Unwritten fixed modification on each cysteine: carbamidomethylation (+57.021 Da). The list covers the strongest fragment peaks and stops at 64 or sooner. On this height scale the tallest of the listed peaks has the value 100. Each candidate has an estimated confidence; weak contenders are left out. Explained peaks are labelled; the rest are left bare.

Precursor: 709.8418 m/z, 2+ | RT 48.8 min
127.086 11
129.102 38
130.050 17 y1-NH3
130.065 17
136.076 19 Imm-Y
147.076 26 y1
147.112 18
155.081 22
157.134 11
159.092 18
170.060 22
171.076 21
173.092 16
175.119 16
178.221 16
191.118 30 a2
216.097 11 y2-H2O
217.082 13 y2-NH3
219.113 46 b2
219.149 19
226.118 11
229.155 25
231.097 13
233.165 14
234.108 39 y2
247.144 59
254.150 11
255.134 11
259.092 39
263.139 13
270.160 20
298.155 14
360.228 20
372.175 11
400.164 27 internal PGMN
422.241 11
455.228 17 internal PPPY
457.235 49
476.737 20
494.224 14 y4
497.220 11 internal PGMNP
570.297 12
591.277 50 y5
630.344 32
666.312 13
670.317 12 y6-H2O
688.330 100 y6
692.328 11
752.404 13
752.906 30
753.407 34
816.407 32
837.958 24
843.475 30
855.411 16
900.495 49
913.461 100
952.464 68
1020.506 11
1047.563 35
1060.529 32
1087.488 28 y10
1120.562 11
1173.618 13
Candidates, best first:
#1 AFLPGMNPPPYSQ | 0.99
Molecular formula: C66H95N15O18S; Error: -0.7 ppm; Cleavages seen: 7 of 12; Taxon: Homo sapiens; Precursor neutral mass: 1417.669 Da; Residues the ladder does not order: A1-F2, P4-N7, P10-Y11

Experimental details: Material from Homo sapiens was analysed. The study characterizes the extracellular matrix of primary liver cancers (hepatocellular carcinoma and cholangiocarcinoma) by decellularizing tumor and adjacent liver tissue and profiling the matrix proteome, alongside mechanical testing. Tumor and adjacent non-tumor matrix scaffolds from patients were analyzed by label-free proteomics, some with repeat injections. The protease here was trypsin. Instrument = Orbitrap Fusion Lumos; fragmentation = HCD.